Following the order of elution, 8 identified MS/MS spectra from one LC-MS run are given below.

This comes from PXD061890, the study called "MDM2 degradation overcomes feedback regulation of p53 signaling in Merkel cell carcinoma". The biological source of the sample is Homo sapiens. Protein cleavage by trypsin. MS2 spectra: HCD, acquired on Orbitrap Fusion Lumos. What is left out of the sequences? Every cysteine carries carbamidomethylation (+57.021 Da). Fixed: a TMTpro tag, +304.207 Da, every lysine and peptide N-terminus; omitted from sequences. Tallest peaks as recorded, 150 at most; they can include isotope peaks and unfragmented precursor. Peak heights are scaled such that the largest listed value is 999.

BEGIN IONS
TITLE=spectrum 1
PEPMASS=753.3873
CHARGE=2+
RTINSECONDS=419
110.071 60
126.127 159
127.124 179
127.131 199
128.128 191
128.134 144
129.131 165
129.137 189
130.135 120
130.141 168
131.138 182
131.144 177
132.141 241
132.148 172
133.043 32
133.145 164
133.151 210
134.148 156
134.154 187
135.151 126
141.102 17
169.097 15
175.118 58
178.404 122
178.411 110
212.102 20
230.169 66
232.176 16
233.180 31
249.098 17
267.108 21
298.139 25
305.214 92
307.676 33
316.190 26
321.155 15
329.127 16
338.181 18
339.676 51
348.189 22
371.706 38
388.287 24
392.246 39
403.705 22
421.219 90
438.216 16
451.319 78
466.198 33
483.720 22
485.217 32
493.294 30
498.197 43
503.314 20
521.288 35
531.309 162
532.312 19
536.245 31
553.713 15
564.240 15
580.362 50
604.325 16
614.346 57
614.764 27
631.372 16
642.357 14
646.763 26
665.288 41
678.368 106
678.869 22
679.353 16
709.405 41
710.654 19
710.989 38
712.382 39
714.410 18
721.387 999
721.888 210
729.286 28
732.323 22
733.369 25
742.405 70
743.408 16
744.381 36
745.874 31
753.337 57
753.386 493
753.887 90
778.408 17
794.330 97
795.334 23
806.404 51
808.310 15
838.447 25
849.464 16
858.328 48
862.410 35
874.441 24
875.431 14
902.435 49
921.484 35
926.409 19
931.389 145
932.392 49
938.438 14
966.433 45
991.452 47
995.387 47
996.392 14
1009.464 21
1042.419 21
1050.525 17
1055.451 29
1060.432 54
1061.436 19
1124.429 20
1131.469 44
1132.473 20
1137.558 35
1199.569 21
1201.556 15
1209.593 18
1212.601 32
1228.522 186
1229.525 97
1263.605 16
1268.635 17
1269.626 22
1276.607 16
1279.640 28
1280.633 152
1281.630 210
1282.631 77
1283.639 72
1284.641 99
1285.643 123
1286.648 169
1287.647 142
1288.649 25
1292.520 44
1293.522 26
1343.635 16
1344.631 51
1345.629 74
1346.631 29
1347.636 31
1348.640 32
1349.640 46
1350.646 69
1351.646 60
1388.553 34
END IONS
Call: SEM[Oxidation]EEEK
Probability correct: 90%
Monoisotopic mass: 1504.7576 Da | Bonds covered: 6 of 6
Annotation: 126.127: reporter | 127.124: reporter | 127.131: reporter | 128.128: reporter | 128.134: reporter | 129.131: reporter | 129.137: reporter | 130.135: reporter | 130.141: reporter | 131.138: reporter | 131.144: reporter | 132.141: reporter | 132.148: reporter | 133.145: reporter | 133.151: reporter | 134.148: reporter | 134.154: reporter | 135.151: reporter | 305.214: cleaved tag | 392.246: b1 | 451.319: y1 | 493.294: a2 | 521.288: b2 | 580.362: y2 | 604.325: b3-CH4SO | 709.405: y3 | 721.387: precursor-CH4SO^2 | 721.888: precursor-CH4SO^2+i | 733.369: b4-CH4SO | 744.381: precursor-H2O^2 | 753.386: precursor^2 | 753.887: precursor^2+i | 838.447: y4 | 862.410: b5-CH4SO | 921.484: y5-CH4SO | 926.409: b5 | 991.452: b6-CH4SO | 1050.525: y6-CH4SO | 1055.451: b6

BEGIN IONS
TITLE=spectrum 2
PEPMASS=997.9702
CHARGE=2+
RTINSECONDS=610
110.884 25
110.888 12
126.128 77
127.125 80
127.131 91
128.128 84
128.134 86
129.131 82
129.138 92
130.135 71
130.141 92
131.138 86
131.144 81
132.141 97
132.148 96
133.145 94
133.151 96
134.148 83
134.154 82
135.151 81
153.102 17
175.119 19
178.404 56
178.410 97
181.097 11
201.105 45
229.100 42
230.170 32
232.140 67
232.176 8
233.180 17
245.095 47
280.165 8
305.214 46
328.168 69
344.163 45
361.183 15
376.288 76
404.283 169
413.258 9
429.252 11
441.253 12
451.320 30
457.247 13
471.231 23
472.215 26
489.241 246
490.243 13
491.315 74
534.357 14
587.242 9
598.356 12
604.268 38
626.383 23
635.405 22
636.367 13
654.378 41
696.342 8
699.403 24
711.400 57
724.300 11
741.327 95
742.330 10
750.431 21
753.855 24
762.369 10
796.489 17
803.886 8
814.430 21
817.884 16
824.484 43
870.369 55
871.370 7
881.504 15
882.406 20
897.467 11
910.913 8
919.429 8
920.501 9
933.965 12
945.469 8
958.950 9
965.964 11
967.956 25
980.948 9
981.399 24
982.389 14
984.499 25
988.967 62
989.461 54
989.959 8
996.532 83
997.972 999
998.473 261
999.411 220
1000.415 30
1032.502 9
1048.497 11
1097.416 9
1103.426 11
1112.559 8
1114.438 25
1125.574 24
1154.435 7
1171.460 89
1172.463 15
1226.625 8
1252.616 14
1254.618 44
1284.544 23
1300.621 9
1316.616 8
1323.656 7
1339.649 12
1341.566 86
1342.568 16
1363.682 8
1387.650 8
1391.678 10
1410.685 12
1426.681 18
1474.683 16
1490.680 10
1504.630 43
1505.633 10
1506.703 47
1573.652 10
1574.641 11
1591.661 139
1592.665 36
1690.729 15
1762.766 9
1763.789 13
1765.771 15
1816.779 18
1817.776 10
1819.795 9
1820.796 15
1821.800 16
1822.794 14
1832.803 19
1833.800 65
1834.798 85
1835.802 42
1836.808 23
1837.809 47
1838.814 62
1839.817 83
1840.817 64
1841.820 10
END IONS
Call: VSYGIGDEEHDQEGR
Probability correct: 99%
Monoisotopic mass: 1993.9302 Da | Bonds covered: 13 of 14 | Protein's organism: Homo sapiens
Annotation: 126.128: reporter | 127.125: reporter | 127.131: reporter | 128.128: reporter | 128.134: reporter | 129.131: reporter | 129.138: reporter | 130.135: reporter | 130.141: reporter | 131.138: reporter | 131.144: reporter | 132.141: reporter | 132.148: reporter | 133.145: reporter | 133.151: reporter | 134.148: reporter | 134.154: reporter | 135.151: reporter | 175.119: y1 | 232.140: y2 | 305.214: cleaved tag | 361.183: y3 | 376.288: a1 | 404.283: b1 | 471.231: y4-H2O | 472.215: y4-NH3 | 489.241: y4 | 490.243: y4+i | 491.315: b2 | 587.242: y5-NH3 | 604.268: y5 | 626.383: a3 | 636.367: b3-H2O | 654.378: b3 | 696.342: b10^2 | 711.400: b4 | 724.300: y6-NH3 | 741.327: y6 | 742.330: y6+i | 753.855: b11^2 | 796.489: a5 | 817.884: b12^2 | 824.484: b5 | 870.369: y7 | 871.370: y7+i | 881.504: b6 | 882.406: b13^2 | 910.913: b14^2 | 981.399: y8-H2O | 982.389: y8-NH3 | 988.967: precursor-H2O^2 | 989.461: precursor-H2O^2+i | 989.959: precursor-H2O^2+2i | 997.972: precursor^2 | 998.473: precursor^2+i | 1097.416: y9-NH3 | 1114.438: y9 | 1125.574: b8 | 1154.435: y10-NH3 | 1171.460: y10 | 1172.463: y10+i | 1226.625: a9 | 1254.618: b9 | 1284.544: y11 | 1341.566: y12 | 1342.568: y12+i | 1363.682: a10 | 1391.678: b10 | 1504.630: y13 | 1505.633: y13+i | 1506.703: b11 | 1573.652: y14-H2O | 1574.641: y14-NH3 | 1591.661: y14 | 1592.665: y14+i | 1763.789: b13

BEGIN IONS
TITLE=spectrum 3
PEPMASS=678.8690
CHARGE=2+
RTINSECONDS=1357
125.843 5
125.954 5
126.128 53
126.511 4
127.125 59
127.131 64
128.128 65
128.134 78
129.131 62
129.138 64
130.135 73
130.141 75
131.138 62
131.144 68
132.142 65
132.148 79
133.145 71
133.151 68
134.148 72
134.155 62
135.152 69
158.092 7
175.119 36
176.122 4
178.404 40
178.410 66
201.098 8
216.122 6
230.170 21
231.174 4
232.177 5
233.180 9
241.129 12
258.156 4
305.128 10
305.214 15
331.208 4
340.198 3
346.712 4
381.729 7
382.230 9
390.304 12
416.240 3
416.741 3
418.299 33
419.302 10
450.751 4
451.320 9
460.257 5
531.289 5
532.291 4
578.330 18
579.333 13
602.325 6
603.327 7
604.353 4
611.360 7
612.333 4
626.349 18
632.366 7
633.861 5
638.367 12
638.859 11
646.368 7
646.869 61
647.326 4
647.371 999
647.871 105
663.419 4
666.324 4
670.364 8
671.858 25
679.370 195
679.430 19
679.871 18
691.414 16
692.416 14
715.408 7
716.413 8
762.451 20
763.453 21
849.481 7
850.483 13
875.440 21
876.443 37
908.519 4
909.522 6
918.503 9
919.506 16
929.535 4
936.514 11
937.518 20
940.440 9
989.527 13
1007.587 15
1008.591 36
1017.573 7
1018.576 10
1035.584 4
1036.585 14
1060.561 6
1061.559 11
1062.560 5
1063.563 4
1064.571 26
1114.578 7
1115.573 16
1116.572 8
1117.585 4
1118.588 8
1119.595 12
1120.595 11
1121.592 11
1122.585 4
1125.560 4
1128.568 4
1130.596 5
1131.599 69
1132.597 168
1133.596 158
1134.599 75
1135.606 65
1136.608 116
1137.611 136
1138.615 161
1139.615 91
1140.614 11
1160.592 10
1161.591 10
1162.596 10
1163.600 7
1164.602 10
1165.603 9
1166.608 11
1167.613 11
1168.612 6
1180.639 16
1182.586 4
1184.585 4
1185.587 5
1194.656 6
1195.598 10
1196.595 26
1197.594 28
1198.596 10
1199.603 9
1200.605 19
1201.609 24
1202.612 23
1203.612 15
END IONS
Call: LCLASSVM[Oxidation]R
Probability correct: 90%
Monoisotopic mass: 1355.7226 Da | Bonds covered: 8 of 8 | Protein's organism: Homo sapiens
Annotation: 126.128: reporter | 127.125: reporter | 127.131: reporter | 128.128: reporter | 128.134: reporter | 129.131: reporter | 129.138: reporter | 130.135: reporter | 130.141: reporter | 131.138: reporter | 131.144: reporter | 132.142: reporter | 132.148: reporter | 133.145: reporter | 133.151: reporter | 134.148: reporter | 134.155: reporter | 135.152: reporter | 158.092: y1-NH3 | 175.119: y1 | 176.122: y1+i | 258.156: y2-CH4SO | 305.128: y2-NH3 | 305.214: cleaved tag | 390.304: a1 | 418.299: b1 | 419.302: b1+i | 531.289: y5-CH4SO | 578.330: b2 | 579.333: b2+i | 602.325: y6-CH4SO | 646.869: precursor-CH4SO^2 | 663.419: a3 | 666.324: y6 | 691.414: b3 | 692.416: b3+i | 715.408: y7-CH4SO | 762.451: b4 | 849.481: b5 | 875.440: y8-CH4SO | 908.519: a6 | 918.503: b6-H2O | 936.514: b6 | 1007.587: a7 | 1017.573: b7-H2O | 1035.584: b7 | 1164.602: b8-H2O | 1165.603: b8-H2O+i | 1166.608: b8-H2O+2i | 1167.613: b8-H2O+3i

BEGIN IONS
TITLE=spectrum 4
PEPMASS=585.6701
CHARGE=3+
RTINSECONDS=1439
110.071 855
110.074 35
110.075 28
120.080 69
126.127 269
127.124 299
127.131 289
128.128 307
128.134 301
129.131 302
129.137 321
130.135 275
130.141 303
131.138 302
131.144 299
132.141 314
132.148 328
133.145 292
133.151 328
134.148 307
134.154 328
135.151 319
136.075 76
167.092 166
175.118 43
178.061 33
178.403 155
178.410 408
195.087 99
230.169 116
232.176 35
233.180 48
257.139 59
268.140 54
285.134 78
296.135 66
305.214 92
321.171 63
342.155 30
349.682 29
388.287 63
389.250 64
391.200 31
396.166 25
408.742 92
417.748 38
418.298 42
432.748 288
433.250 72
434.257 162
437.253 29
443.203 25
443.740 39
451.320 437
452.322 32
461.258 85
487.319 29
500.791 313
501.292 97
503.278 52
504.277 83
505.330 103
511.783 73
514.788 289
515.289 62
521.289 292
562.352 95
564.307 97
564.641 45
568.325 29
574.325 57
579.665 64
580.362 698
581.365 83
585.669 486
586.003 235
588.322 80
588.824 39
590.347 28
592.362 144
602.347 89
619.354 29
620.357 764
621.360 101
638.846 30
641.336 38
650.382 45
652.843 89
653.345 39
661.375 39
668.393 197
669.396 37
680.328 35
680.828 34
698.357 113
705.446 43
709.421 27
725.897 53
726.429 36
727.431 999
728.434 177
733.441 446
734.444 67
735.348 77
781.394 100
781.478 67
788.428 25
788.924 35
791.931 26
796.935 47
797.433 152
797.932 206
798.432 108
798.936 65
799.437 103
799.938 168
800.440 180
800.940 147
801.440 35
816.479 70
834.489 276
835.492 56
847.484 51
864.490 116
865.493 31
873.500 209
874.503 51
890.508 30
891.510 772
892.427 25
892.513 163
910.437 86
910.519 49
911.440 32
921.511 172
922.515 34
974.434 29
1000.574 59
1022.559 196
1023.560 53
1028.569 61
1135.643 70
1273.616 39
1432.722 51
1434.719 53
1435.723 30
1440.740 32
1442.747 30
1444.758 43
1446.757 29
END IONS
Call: ESVITGHFEK
Probability correct: 99%
Monoisotopic mass: 1753.9860 Da | Bonds covered: 9 of 9 | Protein's organism: Homo sapiens
Annotation: 110.071: immonium H | 120.080: immonium F | 126.127: reporter | 127.124: reporter | 127.131: reporter | 128.128: reporter | 128.134: reporter | 129.131: reporter | 129.137: reporter | 130.135: reporter | 130.141: reporter | 131.138: reporter | 131.144: reporter | 132.141: reporter | 132.148: reporter | 133.145: reporter | 133.151: reporter | 134.148: reporter | 134.154: reporter | 135.151: reporter | 167.092: int GH-CO | 195.087: int GH | 257.139: int HF-CO | 285.134: int HF | 296.135: int TGH | 305.214: cleaved tag | 342.155: int GHF | 432.748: y4^2 | 433.250: y4^2+i | 434.257: b1 | 443.203: int TGHF | 451.320: y1 | 452.322: y1+i | 461.258: y5^2 | 503.278: b2-H2O | 511.783: y6^2 | 514.788: b7^2 | 515.289: b7^2+i | 521.289: b2 | 562.352: y2-H2O | 568.325: y7^2 | 579.665: precursor-H2O^3 | 580.362: y2 | 581.365: y2+i | 585.669: precursor^3 | 586.003: precursor^3+i | 588.322: b8^2 | 588.824: b8^2+i | 592.362: a3 | 602.347: b3-H2O | 620.357: b3 | 621.360: b3+i | 652.843: b9^2 | 653.345: b9^2+i | 661.375: y9^2 | 705.446: a4 | 709.421: y3-H2O | 727.431: y3 | 728.434: y3+i | 733.441: b4 | 734.444: b4+i | 816.479: b5-H2O | 834.489: b5 | 835.492: b5+i | 864.490: y4 | 865.493: y4+i | 873.500: b6-H2O | 874.503: b6-H2O+i | 891.510: b6 | 892.513: b6+i | 921.511: y5 | 922.515: y5+i | 1000.574: a7 | 1022.559: y6 | 1023.560: y6+i | 1028.569: b7 | 1135.643: y7

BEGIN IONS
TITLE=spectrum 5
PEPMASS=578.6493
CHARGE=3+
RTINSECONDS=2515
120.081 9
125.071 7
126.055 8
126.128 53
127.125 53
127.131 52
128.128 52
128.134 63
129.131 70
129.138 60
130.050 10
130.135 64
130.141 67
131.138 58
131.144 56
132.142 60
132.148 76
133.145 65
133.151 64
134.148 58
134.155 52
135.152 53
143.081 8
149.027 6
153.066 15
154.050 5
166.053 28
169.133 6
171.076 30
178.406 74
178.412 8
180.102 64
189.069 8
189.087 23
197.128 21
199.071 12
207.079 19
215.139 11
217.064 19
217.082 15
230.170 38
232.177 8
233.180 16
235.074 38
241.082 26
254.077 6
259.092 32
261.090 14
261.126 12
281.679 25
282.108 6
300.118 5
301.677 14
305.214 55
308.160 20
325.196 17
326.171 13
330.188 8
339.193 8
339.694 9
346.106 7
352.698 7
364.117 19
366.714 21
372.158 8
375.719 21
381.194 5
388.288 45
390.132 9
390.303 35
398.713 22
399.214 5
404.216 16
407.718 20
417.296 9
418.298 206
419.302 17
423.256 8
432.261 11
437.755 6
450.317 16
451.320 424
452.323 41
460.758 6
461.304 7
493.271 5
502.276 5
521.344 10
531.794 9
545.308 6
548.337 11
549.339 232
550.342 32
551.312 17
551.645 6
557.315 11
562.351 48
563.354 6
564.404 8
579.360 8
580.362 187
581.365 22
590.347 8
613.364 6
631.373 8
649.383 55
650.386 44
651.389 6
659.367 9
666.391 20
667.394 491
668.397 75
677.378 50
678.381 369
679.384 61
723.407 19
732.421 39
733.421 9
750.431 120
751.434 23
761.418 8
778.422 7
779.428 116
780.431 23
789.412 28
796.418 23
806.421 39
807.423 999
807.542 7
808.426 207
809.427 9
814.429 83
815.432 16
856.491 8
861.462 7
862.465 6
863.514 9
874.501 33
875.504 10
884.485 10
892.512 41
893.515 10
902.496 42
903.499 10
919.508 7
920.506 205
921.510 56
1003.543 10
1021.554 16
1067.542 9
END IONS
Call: LMEEIM[Oxidation]SEK
Probability correct: 99%
Monoisotopic mass: 1732.9236 Da | Bonds covered: 8 of 8 | Protein's organism: Homo sapiens
Annotation: 126.128: reporter | 127.125: reporter | 127.131: reporter | 128.128: reporter | 128.134: reporter | 129.131: reporter | 129.138: reporter | 130.135: reporter | 130.141: reporter | 131.138: reporter | 131.144: reporter | 132.142: reporter | 132.148: reporter | 133.145: reporter | 133.151: reporter | 134.148: reporter | 134.155: reporter | 135.152: reporter | 189.087: int SE-CO | 199.071: int SE-H2O | 207.079: int M[Oxidation]S-CO | 217.064: int M[Oxidation]S-H2O | 217.082: int SE | 235.074: int M[Oxidation]S | 241.082: int EE-H2O | 259.092: int EE | 261.090: int ME | 261.126: int IM[Oxidation] | 281.679: y2-H2O^2 | 305.214: cleaved tag | 325.196: y3-H2O^2 | 346.106: int M[Oxidation]SE-H2O | 364.117: int M[Oxidation]SE | 375.719: y4-CH4SO^2 | 390.132: int MEE | 390.303: a1 | 398.713: y4-H2O^2 | 399.214: y4-H2O^2+i | 407.718: y4^2 | 418.298: b1 | 419.302: b1+i | 451.320: y1 | 452.323: y1+i | 521.344: a2 | 549.339: b2 | 550.342: b2+i | 557.315: precursor-CH4SO^3 | 562.351: y2-H2O | 563.354: y2-H2O+i | 580.362: y2 | 581.365: y2+i | 649.383: y3-H2O | 650.386: y3-H2O+i | 651.389: y3-H2O+2i | 667.394: y3 | 668.397: y3+i | 678.381: b3 | 679.384: b3+i | 750.431: y4-CH4SO | 751.434: y4-CH4SO+i | 779.428: a4 | 780.431: a4+i | 789.412: b4-H2O | 796.418: y4-H2O | 807.423: b4 | 808.426: b4+i | 809.427: b4+2i | 814.429: y4 | 815.432: y4+i | 863.514: y5-CH4SO | 892.512: a5 | 893.515: a5+i | 902.496: b5-H2O | 903.499: b5-H2O+i | 920.506: b5 | 921.510: b5+i | 1003.543: b6-CH4SO | 1067.542: b6

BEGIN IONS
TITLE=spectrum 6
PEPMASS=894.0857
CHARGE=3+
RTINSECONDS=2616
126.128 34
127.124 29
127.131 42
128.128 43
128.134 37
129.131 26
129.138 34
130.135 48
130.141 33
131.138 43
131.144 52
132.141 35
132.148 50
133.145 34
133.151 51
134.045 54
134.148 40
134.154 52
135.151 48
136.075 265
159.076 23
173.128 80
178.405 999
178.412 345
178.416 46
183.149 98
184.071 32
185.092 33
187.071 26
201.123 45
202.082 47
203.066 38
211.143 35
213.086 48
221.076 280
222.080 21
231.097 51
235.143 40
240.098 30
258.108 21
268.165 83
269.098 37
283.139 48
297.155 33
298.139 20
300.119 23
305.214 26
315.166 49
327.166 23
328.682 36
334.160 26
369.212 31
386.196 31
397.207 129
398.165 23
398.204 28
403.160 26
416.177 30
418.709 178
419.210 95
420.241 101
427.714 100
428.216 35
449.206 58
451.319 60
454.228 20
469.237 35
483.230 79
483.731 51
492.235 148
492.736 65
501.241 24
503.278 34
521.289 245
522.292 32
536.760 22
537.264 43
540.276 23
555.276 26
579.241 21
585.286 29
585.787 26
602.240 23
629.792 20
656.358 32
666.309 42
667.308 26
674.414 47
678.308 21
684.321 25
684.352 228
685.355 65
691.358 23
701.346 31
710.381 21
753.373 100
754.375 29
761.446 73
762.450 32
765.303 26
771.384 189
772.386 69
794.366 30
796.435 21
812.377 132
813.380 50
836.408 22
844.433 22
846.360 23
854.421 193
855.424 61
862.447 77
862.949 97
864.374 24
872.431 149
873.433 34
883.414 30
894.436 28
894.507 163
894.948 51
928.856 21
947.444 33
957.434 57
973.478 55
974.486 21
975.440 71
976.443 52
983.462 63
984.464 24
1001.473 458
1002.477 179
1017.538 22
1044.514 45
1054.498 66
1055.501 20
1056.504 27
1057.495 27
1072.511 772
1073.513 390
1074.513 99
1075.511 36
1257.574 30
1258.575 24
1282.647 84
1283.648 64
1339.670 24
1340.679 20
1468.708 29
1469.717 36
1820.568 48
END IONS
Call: DTYSTEAPLGEGTEQYVNSISD
Probability correct: 99%
Monoisotopic mass: 2679.2360 Da | Bonds covered: 12 of 21 | Protein's organism: Homo sapiens
Annotation: 126.128: reporter | 127.124: reporter | 127.131: reporter | 128.128: reporter | 128.134: reporter | 129.131: reporter | 129.138: reporter | 130.135: reporter | 130.141: reporter | 131.138: reporter | 131.144: reporter | 132.141: reporter | 132.148: reporter | 133.145: reporter | 133.151: reporter | 134.148: reporter | 134.154: reporter | 135.151: reporter | 136.075: immonium Y | 159.076: int GT | 173.128: int SI-CO | 183.149: int PL-CO | 184.071: int NS-H2O | 187.071: int GE | 201.123: int SI | 202.082: int NS | 203.066: y2-H2O | 211.143: int PL | 213.086: int TE-H2O | 221.076: y2 | 222.080: y2+i | 231.097: int TE | 240.098: int EQ-H2O | 258.108: int EQ | 268.165: int PLG | 297.155: int NSI-H2O | 298.139: int EAP | 305.214: cleaved tag | 315.166: int NSI | 334.160: y3 | 397.207: int PLGE | 416.177: int GTEQ | 420.241: b1 | 454.228: int PLGEG | 503.278: b2-H2O | 521.289: b2 | 522.292: b2+i | 555.276: int PLGEGT | 656.358: a3 | 684.352: b3 | 685.355: b3+i | 753.373: b4-H2O | 754.375: b4-H2O+i | 771.384: b4 | 772.386: b4+i | 844.433: a5 | 854.421: b5-H2O | 855.424: b5-H2O+i | 872.431: b5 | 873.433: b5+i | 973.478: a6 | 974.486: a6+i | 983.462: b6-H2O | 984.464: b6-H2O+i | 1001.473: b6 | 1002.477: b6+i | 1044.514: a7 | 1054.498: b7-H2O | 1055.501: b7-H2O+i | 1072.511: b7 | 1073.513: b7+i | 1074.513: b7+2i | 1075.511: b7+3i | 1282.647: b9 | 1283.648: b9+i | 1339.670: b10 | 1340.679: b10+i | 1468.708: b11 | 1469.717: b11+i

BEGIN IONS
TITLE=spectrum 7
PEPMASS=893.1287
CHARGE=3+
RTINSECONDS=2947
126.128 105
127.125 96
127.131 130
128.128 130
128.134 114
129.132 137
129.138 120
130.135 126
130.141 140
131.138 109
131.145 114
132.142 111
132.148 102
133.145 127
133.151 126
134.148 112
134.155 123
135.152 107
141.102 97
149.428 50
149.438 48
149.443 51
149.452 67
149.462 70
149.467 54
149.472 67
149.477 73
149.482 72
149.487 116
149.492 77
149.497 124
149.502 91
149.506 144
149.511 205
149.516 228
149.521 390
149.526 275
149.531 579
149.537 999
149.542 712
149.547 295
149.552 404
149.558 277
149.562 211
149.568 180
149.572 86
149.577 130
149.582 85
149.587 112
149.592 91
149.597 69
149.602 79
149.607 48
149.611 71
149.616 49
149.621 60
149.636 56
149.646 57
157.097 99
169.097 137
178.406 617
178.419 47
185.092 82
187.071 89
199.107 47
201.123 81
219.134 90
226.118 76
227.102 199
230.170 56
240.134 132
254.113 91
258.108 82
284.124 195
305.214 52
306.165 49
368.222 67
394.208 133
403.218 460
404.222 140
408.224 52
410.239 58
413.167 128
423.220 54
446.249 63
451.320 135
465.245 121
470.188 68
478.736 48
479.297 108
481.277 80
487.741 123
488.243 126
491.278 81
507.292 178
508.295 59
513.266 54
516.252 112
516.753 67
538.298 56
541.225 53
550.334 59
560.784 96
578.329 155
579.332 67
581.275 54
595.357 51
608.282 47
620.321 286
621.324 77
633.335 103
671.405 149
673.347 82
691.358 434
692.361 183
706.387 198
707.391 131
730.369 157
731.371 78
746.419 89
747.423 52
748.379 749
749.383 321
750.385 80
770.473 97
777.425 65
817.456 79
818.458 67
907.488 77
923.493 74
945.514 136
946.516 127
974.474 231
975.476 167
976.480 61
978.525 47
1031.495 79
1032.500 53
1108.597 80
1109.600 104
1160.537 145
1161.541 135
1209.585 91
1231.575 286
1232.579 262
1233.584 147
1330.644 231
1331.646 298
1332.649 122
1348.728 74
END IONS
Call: GEEAGPEGEAVPAAPAGPALAQPSSL
Probability correct: 90%
Monoisotopic mass: 2676.3567 Da | Bonds covered: 13 of 25 | Protein's organism: Homo sapiens
Annotation: 126.128: reporter | 127.125: reporter | 127.131: reporter | 128.128: reporter | 128.134: reporter | 129.132: reporter | 129.138: reporter | 130.135: reporter | 130.141: reporter | 131.138: reporter | 131.145: reporter | 132.142: reporter | 132.148: reporter | 133.145: reporter | 133.151: reporter | 134.148: reporter | 134.155: reporter | 135.152: reporter | 201.123: y2-H2O | 219.134: y2 | 226.118: int AGP | 240.134: int PAA | 258.108: int EAG | 284.124: int GPE | 305.214: cleaved tag | 306.165: y3 | 394.208: int PAGPA | 403.218: y4 | 404.222: y4+i | 408.224: int PAAPA | 410.239: int LAQP | 413.167: int PEGE | 465.245: int PAAPAG | 481.277: int PALAQ | 491.278: b2 | 507.292: int PAGPAL | 508.295: int PAGPAL+i | 513.266: y5-H2O | 578.329: int PALAQP | 579.332: int PALAQP+i | 620.321: b3 | 621.324: b3+i | 673.347: b4-H2O | 691.358: b4 | 692.361: b4+i | 730.369: b5-H2O | 731.371: b5-H2O+i | 748.379: b5 | 749.383: b5+i | 750.385: b5+2i | 974.474: b7 | 975.476: b7+i | 976.480: b7+2i | 1031.495: b8 | 1032.500: b8+i | 1108.597: y12 | 1109.600: y12+i | 1160.537: b9 | 1161.541: b9+i | 1231.575: b10 | 1232.579: b10+i | 1233.584: b10+2i | 1330.644: b11 | 1331.646: b11+i | 1332.649: b11+2i

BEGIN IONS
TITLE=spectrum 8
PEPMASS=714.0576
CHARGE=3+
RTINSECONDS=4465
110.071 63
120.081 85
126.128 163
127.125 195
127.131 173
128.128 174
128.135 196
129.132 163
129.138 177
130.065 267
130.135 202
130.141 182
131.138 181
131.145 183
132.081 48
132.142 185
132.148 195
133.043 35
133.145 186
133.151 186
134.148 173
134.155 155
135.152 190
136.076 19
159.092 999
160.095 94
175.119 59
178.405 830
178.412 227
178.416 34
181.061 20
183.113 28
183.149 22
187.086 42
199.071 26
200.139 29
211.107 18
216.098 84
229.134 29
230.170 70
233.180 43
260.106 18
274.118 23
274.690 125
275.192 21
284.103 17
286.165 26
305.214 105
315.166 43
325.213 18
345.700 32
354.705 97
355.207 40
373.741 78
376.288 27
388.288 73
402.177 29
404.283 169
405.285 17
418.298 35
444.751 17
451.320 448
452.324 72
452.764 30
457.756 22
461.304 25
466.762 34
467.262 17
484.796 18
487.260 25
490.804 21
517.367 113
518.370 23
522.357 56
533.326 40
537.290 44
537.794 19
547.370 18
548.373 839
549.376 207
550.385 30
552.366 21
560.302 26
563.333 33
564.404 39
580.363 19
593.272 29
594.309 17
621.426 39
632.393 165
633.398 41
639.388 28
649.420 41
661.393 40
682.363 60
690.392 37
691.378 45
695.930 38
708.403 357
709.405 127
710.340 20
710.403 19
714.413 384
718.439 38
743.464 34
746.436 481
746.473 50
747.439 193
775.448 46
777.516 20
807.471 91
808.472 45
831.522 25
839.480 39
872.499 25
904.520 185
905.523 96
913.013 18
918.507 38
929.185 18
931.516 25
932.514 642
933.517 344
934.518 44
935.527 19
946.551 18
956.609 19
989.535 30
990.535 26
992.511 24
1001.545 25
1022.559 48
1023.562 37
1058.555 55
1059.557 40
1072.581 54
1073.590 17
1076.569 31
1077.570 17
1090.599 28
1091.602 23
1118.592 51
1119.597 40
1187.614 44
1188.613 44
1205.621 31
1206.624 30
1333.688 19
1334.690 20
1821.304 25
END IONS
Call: VLDNWWSQVCPK
Probability correct: 99%
Monoisotopic mass: 2139.1432 Da | Bonds covered: 11 of 11 | Protein's organism: Homo sapiens
Annotation: 126.128: reporter | 127.125: reporter | 127.131: reporter | 128.128: reporter | 128.135: reporter | 129.132: reporter | 129.138: reporter | 130.135: reporter | 130.141: reporter | 131.138: reporter | 131.145: reporter | 132.142: reporter | 132.148: reporter | 133.043: immonium C(cam) | 133.145: reporter | 133.151: reporter | 134.148: reporter | 134.155: reporter | 135.152: reporter | 159.092: immonium W | 160.095: immonium W+i | 216.098: int SQ | 260.106: int VC | 274.118: int WS | 274.690: y2^2 | 275.192: y2^2+i | 305.214: cleaved tag | 315.166: int SQV | 354.705: y3^2 | 355.207: y3^2+i | 376.288: a1 | 402.177: int WSQ | 404.283: b1 | 405.285: b1+i | 451.320: y1 | 452.324: y1+i | 517.367: b2 | 518.370: b2+i | 548.373: y2 | 549.376: y2+i | 632.393: b3 | 633.398: b3+i | 690.392: y3-H2O | 691.378: y3-NH3 | 708.403: y3 | 709.405: y3+i | 710.403: y3+2i | 718.439: a4 | 746.436: b4 | 747.439: b4+i | 807.471: y4 | 808.472: y4+i | 904.520: a5 | 905.523: a5+i | 918.507: y5-NH3 | 932.514: b5 | 933.517: b5+i | 934.518: b5+2i | 935.527: b5+3i | 1022.559: y6 | 1023.562: y6+i | 1090.599: a6 | 1091.602: a6+i | 1118.592: b6 | 1119.597: b6+i | 1187.614: b7-H2O | 1188.613: b7-H2O+i | 1205.621: b7 | 1206.624: b7+i | 1333.688: b8 | 1334.690: b8+i